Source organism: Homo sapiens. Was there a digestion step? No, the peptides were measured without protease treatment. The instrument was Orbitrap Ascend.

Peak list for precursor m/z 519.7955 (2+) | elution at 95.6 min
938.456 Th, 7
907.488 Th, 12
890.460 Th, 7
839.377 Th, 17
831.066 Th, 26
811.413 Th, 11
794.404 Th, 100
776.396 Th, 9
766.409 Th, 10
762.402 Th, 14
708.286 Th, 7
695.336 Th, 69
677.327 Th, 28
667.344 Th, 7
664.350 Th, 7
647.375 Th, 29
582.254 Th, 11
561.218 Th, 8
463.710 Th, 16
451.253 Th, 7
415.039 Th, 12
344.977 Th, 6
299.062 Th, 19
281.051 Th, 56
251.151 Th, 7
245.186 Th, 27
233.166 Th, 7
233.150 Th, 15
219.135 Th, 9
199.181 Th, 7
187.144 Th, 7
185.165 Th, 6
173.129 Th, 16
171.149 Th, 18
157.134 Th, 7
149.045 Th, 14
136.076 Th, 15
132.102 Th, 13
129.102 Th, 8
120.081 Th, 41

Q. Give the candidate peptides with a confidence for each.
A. HLDESLVLL (high)

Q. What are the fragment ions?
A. 132.102: y1, 245.186: y2, 251.151: b2, 582.254: b5, 695.336: b6, 794.404: b7, 907.488: b8, 677.327: b6-H2O, 776.396: b7-H2O, 667.344: a6, 766.409: a7